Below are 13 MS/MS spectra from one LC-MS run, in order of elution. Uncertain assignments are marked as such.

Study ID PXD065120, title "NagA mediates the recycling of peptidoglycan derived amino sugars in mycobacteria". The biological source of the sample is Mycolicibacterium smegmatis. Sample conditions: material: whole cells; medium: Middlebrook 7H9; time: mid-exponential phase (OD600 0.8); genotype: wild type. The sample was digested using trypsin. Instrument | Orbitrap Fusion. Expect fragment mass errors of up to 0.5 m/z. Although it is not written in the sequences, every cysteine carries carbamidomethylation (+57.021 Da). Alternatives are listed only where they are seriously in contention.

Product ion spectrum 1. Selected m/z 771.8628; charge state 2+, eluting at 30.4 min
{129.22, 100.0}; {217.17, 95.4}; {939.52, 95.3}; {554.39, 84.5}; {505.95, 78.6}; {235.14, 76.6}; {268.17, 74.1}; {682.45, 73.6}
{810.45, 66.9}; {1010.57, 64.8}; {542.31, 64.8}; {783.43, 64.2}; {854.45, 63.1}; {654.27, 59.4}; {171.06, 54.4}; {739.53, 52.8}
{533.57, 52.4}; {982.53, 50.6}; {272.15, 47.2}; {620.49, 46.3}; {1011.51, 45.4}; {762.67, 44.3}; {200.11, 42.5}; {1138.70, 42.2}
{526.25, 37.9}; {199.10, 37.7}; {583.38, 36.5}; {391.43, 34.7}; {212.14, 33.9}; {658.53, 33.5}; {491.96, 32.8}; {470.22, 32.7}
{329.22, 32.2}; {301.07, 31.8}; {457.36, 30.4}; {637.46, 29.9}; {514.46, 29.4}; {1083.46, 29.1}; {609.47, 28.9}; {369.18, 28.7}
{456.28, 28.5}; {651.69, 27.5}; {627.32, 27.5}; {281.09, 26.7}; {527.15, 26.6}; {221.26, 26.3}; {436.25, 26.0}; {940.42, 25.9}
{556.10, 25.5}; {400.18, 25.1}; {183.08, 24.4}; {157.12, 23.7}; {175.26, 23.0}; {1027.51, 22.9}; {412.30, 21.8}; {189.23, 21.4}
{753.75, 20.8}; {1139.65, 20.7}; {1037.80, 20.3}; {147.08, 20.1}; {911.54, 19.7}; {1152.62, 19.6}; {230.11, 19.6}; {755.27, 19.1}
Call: GVPHYQGAEAQTSTP
P(correct): 0.99
Other candidates: none
Formula: C66H99N19O24
Species: Mycolicibacterium smegmatis
Peak annotations:
a2	129.22
y2	217.17
b9	939.52
b5	554.39
b10^2	505.95
b6	682.45
b8	810.45
b10	1010.57
b7	739.53
b10 isotope	1011.51
parent-18^2	762.67
b11	1138.70
b4	391.43
b9 isotope	940.42
b2	157.12
b11 isotope	1139.65
a9	911.54
y11	1152.62

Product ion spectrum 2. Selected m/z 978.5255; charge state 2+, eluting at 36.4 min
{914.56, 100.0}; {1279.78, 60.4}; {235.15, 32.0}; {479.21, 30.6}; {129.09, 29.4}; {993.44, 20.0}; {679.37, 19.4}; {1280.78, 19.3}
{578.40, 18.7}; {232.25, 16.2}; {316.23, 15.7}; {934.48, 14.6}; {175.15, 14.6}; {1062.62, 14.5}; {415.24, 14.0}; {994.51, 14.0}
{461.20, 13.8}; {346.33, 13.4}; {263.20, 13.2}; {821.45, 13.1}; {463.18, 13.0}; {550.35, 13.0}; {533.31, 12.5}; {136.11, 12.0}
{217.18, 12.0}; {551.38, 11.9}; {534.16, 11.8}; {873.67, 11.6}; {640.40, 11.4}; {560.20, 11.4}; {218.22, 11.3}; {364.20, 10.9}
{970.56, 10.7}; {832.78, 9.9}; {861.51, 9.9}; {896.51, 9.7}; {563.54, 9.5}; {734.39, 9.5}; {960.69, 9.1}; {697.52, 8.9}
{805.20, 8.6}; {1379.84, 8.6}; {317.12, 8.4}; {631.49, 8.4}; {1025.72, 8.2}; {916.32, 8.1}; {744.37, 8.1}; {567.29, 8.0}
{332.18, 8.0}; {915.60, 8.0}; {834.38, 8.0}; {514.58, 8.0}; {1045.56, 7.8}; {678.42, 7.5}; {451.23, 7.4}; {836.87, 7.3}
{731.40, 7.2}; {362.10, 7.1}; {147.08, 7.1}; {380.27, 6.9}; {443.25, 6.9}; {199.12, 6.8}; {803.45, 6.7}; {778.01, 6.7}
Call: VYSEVVPHTAGVEEIKAK
P(correct): 0.99
Other candidates: none
Formula: C88H142N22O28
Species: Mycolicibacterium smegmatis
Peak annotations:
y12	1279.78
a2	235.15
b4	479.21
y1-18	129.09
y12 isotope	1280.78
b5	578.40
b4-18	461.20
y3	346.33
b2	263.20
a5	550.35
imm. Y	136.11
y8	873.67
y12^2	640.40
y2	218.22
b3-18	332.18
y10-18^2	514.58
y10	1045.56
a4	451.23
y1	147.08

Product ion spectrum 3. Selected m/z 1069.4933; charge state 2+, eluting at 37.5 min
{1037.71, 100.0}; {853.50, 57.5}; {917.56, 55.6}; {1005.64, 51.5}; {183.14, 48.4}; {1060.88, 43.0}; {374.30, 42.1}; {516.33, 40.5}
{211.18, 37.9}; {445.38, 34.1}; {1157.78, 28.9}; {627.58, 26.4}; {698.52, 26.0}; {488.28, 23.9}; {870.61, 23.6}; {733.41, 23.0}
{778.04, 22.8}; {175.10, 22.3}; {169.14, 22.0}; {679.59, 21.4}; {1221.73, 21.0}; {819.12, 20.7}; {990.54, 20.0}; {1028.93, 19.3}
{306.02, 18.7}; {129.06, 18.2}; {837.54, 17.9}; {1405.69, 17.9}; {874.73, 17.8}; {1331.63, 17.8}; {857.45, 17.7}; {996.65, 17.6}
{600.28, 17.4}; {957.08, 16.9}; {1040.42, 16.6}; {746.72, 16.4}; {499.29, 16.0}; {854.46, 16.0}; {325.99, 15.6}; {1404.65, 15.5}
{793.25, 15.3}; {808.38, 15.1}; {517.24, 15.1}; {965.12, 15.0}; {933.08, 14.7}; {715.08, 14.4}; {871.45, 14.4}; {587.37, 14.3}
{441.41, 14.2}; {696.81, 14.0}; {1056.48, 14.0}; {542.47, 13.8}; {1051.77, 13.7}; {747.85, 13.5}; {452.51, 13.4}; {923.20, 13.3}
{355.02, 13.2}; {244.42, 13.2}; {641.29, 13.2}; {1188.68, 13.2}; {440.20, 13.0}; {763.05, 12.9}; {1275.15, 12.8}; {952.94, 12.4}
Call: PLYAAYGSNM(ox)HPEQM(ox)LQR
P(correct): 0.90
Other candidates: none
Formula: C92H140N26O29S2
Species: Mycolicibacterium smegmatis
Peak annotations:
y7	917.56
a2	183.14
parent-18^2	1060.88
b3	374.30
b5	516.33
b2	211.18
b4	445.38
a5	488.28
y1	175.10
b11	1221.73
b5 isotope	517.24

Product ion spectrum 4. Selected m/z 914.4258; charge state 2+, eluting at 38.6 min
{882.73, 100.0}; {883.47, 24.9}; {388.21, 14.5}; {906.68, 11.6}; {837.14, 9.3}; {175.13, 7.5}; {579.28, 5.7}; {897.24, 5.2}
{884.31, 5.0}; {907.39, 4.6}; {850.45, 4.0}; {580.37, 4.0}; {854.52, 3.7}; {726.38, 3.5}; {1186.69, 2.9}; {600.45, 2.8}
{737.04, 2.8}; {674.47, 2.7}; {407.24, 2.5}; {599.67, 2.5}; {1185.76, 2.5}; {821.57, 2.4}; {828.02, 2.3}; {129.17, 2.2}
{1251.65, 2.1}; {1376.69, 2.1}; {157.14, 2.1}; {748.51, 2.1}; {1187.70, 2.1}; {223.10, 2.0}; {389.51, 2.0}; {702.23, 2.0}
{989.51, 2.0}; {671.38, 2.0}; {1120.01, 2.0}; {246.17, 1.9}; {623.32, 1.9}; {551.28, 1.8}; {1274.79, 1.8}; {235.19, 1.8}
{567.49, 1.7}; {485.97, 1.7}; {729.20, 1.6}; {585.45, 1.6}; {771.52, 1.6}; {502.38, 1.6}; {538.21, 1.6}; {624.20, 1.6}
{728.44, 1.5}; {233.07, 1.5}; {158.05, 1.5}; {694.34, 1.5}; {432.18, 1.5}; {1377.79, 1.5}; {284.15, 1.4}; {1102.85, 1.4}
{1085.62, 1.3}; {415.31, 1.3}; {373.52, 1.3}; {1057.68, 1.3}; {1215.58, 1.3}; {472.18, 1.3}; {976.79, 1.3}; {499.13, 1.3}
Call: SYRGDM(ox)INGFAPDAAAR
P(correct): 0.99
Other candidates: none
Formula: C77H118N24O26S
Species: Mycolicibacterium smegmatis
Peak annotations:
y4	388.21
y1	175.13
b5	579.28
b6	726.38
y6	600.45
b3	407.24
y1-18	157.14
a2	223.10
y7	671.38
y2	246.17

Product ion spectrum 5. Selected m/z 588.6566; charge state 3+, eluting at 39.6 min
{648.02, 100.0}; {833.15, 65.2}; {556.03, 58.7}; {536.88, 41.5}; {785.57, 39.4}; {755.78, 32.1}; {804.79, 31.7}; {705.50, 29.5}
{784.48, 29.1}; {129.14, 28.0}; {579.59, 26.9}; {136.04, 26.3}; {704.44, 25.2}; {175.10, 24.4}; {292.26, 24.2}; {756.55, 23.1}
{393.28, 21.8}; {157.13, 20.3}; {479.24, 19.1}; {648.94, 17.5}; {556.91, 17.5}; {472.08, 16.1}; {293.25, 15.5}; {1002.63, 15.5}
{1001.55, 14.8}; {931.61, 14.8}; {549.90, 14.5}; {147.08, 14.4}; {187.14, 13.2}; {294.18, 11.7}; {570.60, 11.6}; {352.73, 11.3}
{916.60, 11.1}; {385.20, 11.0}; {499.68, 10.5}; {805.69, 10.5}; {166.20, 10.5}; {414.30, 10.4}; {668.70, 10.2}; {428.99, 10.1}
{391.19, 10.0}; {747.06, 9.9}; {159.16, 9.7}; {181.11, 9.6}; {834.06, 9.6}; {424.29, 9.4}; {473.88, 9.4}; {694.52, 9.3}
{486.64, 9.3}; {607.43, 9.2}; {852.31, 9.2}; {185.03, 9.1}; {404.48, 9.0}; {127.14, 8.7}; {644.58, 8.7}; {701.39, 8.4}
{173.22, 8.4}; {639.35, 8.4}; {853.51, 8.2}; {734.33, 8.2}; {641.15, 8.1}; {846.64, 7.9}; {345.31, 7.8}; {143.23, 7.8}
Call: VGPTDHRPVTPTIAFR
P(correct): 0.99
Other candidates: none
Formula: C79H126N24O22
Species: Mycolicibacterium smegmatis
Peak annotations:
y11^2	648.02
y15^2	833.15
y15^3	556.03
y14^3	536.88
y13^2	755.78
y14^2	804.79
y12^2	705.50
a2	129.14
y10^2 or b11^2	579.59
y6	704.44
y1	175.10
y3	393.28
b2	157.13
y9	1001.55
y6^2	352.73
y5	607.43

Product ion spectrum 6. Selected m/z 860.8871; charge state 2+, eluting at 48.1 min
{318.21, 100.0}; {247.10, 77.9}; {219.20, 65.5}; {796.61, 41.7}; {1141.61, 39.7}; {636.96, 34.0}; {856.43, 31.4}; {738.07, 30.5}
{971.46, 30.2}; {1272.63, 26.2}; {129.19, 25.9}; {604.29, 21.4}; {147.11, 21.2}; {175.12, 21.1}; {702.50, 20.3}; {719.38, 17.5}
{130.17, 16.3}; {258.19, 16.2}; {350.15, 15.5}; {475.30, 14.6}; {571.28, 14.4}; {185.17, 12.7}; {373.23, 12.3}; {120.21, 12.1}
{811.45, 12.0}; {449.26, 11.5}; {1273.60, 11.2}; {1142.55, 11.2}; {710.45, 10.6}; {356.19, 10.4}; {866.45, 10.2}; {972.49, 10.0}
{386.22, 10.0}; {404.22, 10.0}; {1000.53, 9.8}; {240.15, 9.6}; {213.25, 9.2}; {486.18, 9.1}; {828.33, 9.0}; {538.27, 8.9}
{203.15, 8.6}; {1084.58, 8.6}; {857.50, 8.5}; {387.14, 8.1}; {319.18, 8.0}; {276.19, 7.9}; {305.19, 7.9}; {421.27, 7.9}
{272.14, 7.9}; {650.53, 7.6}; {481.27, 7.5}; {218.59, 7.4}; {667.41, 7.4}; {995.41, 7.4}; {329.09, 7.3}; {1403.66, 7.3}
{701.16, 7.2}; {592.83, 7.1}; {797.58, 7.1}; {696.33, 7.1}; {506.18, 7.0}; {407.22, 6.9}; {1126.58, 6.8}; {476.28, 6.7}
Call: VFAMMGIDHDEAQEK
P(correct): 0.99
Other candidates: none
Formula: C73H113N19O25S2
Species: Mycolicibacterium smegmatis
Peak annotations:
b3	318.21
b2	247.10
a2	219.20
y10	1141.61
y11^2	636.96
y7	856.43
y13^2	738.07
y8	971.46
y11	1272.63
y1-18	129.19
y5	604.29
y1	147.11
y12^2	702.50
y6	719.38
y2-18	258.19
y4	475.30
y10^2	571.28
imm. F	120.21
y14^2	811.45
b4	449.26
y11 isotope	1273.60
y10 isotope	1142.55
y8 isotope	972.49
y3-18	386.22
y3	404.22
y8^2	486.18
y9	1084.58
y7 isotope	857.50
y2	276.19
a4	421.27
y12	1403.66

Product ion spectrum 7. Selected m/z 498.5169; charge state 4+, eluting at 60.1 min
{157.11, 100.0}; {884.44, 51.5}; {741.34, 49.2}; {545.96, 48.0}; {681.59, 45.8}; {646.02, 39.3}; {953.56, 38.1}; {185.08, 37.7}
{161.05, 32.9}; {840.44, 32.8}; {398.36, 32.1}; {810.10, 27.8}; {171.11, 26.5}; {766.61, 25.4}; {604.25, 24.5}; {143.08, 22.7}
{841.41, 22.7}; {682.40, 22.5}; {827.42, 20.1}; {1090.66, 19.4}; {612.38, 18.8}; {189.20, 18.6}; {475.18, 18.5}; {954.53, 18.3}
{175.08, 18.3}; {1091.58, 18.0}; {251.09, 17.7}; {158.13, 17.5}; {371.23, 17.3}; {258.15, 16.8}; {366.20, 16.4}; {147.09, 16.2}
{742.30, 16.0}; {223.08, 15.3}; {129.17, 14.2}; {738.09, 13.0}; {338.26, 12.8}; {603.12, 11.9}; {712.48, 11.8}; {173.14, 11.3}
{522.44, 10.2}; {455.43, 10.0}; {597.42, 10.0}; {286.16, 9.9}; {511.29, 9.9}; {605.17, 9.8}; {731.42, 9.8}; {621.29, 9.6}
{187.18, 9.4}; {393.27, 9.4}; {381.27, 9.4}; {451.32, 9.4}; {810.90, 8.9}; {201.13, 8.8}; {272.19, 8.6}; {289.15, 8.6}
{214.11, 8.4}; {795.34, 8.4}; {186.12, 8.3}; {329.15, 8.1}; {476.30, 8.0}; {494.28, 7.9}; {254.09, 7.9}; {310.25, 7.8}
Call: ALTSSGLASLHLVHEWNR
P(correct): 0.99
Other candidates: none
Formula: C88H139N27O26
Species: Mycolicibacterium smegmatis
Peak annotations:
a2 or y1-18	157.11
y5	741.34
y8^2	545.96
y11^2	681.59
y10^2	646.02
y7	953.56
b2	185.08
y6	840.44
y14^2	810.10
y13^2	766.61
y4	604.25
y6 isotope	841.41
y8	1090.66
b7-18	612.38
y3	475.18
y7 isotope	954.53
y1	175.08
y5^2	371.23
a3	258.15
y5 isotope	742.30
y12^2	738.09
b3	286.16
y4 isotope	605.17
b10^2	451.32
y2	289.15
y3 isotope	476.30
parent-18^4	494.28

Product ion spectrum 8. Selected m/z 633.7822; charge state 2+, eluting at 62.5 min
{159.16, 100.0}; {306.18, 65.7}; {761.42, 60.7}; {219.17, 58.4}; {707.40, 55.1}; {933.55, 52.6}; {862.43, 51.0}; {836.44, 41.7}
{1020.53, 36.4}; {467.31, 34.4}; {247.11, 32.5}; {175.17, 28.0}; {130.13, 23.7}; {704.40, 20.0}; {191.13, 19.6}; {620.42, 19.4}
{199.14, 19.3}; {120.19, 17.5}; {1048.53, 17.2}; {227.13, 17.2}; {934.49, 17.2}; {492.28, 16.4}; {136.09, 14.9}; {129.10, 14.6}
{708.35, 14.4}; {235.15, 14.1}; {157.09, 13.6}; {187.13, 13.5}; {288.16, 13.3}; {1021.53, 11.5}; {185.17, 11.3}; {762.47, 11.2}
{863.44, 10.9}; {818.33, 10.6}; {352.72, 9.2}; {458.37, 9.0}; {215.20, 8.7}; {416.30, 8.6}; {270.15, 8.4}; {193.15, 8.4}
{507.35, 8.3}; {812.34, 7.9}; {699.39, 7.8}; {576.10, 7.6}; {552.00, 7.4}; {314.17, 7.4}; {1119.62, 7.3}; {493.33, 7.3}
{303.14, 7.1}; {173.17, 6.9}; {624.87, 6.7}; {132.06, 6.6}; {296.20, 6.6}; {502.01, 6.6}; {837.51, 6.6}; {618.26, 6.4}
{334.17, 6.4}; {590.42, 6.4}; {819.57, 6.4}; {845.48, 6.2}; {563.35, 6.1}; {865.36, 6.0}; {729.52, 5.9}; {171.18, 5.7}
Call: FAWTGPDADMR
P(correct): 0.99
Other candidates: none
Formula: C56H79N15O17S
Species: Mycolicibacterium smegmatis
Peak annotations:
imm. W	159.16
y2	306.18
y7	761.42
b2	219.17
y8	862.43
y1	175.17
y6	704.40
a2	191.13
y9	1048.53
y4	492.28
y1-18	157.09
y2-18	288.16
y7 isotope	762.47
y8 isotope	863.44
y6^2	352.72
y10	1119.62
y4 isotope	493.33
parent-18^2	624.87
y5-17	590.42
y8-17	845.48
b5	563.35

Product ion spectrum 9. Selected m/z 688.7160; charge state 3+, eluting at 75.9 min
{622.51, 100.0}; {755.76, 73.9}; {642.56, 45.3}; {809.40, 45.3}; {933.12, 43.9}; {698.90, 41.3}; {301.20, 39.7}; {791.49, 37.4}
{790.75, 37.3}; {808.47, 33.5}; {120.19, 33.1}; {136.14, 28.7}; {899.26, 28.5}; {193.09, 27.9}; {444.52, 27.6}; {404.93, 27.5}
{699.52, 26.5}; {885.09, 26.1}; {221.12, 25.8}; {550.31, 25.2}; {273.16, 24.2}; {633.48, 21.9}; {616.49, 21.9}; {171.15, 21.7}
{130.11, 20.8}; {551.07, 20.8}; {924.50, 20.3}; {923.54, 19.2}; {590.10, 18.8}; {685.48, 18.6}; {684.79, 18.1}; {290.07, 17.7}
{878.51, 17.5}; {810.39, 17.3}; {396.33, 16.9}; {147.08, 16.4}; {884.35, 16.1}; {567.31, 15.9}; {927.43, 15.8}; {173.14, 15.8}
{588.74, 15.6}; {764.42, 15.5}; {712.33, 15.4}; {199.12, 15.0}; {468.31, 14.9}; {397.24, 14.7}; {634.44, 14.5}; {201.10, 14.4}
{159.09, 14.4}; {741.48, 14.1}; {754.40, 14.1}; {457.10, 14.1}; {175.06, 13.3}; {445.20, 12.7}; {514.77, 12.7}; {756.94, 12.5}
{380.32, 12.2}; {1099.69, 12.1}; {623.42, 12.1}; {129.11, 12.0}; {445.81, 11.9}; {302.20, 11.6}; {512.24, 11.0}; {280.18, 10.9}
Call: VVGVPVGTIDSIEPRPSDVK
P(correct): 0.90
Other candidates: none
Formula: C91H154N24O30
Species: Mycolicibacterium smegmatis
Peak annotations:
b16^2	809.40
y5^2	273.16
a2	171.15
y1-17	130.11
y1	147.08
y8	927.43
b2	199.12

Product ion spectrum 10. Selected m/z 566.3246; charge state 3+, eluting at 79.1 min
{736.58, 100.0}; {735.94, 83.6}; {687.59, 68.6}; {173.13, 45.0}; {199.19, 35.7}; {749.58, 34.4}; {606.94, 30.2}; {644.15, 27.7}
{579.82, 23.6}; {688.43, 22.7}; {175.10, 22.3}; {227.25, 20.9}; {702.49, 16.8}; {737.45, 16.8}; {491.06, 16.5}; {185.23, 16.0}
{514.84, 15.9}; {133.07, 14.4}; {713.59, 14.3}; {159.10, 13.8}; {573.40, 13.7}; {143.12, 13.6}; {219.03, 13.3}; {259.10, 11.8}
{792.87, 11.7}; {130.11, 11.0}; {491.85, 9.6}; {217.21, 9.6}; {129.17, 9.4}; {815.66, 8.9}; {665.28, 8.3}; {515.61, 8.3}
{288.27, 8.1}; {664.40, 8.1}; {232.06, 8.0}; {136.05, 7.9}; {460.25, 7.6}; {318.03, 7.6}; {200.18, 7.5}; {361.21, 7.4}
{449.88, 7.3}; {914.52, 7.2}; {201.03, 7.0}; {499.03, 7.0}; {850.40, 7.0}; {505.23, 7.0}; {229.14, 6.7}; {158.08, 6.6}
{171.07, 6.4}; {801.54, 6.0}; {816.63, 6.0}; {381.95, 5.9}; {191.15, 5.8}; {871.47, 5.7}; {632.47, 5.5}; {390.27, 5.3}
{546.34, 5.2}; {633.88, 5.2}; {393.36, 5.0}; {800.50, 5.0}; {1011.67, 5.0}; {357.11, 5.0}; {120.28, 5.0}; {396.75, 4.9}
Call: LLPSEEARDLIALTR
P(correct): 0.99
Other candidates: none
Formula: C74H129N21O24
Species: Mycolicibacterium smegmatis
Peak annotations:
y13^2	735.94
y12^2	687.59
a2	199.19
y11^2	644.15
y10^2	579.82
y1	175.10
b2	227.25
b13-18^2	702.49
y13^3	491.06
y9^2	514.84
y5	573.40
y2-17	259.10
y14^2	792.87
y4	460.25
y1-17	158.08
y7	801.54
b4-18	393.36

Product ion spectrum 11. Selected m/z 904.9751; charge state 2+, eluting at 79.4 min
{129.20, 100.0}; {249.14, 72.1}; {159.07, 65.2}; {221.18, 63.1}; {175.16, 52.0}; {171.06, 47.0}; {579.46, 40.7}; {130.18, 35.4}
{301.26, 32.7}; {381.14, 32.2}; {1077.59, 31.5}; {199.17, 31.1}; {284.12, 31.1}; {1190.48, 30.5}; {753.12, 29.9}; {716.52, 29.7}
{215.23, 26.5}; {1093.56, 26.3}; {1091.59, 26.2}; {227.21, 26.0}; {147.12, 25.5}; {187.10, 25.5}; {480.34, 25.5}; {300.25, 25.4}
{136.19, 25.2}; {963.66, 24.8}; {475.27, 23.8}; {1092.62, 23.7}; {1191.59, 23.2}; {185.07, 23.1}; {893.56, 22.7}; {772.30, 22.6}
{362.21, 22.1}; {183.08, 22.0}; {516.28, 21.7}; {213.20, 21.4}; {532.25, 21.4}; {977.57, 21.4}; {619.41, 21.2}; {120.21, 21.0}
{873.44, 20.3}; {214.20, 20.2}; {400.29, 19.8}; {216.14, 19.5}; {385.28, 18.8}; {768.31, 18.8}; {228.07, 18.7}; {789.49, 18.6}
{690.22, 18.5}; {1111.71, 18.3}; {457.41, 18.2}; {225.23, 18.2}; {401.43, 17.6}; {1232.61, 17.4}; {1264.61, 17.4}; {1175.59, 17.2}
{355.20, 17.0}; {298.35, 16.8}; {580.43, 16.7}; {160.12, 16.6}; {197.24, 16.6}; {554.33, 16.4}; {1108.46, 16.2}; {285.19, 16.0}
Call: TFITNGPDADVVVVYAK
P(correct): 0.99
Other candidates: none
Formula: C83H129N19O26
Peak annotations:
y1-18	129.20
b2	249.14
a2	221.18
y5	579.46
y3	381.14
y1	147.12
y4	480.34
imm. Y	136.19
y9	963.66
b3	362.21
imm. F	120.21
y12	1232.61
y11	1175.59
y5 isotope	580.43

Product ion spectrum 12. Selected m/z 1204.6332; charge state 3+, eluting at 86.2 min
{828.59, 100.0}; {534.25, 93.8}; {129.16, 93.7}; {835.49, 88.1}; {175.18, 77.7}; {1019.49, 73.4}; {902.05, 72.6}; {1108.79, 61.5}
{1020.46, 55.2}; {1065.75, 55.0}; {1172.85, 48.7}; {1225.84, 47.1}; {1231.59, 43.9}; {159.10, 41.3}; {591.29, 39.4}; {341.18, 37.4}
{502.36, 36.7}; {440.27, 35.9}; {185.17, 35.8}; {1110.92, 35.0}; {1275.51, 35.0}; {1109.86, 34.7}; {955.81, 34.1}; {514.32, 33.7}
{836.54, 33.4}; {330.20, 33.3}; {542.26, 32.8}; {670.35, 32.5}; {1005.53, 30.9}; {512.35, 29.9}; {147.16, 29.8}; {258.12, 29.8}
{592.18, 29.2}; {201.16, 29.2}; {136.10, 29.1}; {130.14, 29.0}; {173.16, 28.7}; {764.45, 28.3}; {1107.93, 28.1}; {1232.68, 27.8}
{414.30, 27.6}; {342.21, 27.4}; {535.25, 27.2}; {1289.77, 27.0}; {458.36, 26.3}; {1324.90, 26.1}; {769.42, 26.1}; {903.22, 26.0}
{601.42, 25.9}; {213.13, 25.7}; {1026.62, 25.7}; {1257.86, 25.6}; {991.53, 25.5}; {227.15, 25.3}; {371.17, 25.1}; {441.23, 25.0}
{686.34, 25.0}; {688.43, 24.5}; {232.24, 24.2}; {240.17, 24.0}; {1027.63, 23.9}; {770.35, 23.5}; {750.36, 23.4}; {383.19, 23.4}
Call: SIEQTEVLVVGGGQAGIAM(ox)SEHLGLQGVPHVVVER
P(correct): 0.90
Other candidates: none
Formula: C156H259N45O51S
Species: Mycolicibacterium smegmatis
Peak annotations:
y7	835.49
y1	175.18
y4	502.36
b4-18	440.27
y7 isotope	836.54
b3	330.20
b6-18	670.35
b2	201.16
a2	173.16
y21^2	1107.93
y12	1289.77
b4	458.36
b7-18	769.42
y5	601.42
y25^2	1257.86
y9	991.53
b6	688.43

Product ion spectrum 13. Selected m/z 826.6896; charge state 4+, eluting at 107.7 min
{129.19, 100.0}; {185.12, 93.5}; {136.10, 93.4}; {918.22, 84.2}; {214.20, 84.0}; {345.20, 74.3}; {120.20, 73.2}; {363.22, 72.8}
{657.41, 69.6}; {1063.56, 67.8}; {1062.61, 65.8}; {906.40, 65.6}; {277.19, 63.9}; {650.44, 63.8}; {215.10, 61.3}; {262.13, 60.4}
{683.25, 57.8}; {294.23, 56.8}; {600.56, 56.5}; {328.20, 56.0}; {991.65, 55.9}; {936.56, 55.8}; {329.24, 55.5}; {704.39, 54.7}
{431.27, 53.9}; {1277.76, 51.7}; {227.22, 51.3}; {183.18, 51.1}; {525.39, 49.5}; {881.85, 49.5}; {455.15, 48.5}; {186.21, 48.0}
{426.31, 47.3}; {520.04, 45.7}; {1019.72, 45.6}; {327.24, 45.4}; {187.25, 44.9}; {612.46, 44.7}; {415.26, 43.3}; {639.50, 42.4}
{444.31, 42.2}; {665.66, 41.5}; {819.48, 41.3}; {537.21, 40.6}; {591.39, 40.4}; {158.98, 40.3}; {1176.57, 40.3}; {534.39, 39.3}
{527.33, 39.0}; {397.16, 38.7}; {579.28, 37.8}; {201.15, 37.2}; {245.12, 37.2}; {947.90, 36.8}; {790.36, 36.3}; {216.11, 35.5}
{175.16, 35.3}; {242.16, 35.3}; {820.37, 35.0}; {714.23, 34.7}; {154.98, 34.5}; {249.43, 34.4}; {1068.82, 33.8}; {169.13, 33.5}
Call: AAGAEVLAVSLVTNLAAGMTGEPLSHAEVLQAGR
P(correct): 0.60
Other candidates: none
Peak annotations:
b23^2	1062.61
b8	683.25
y4	431.27
y12	1277.76
b7	612.46
y19^2	947.90
y1	175.16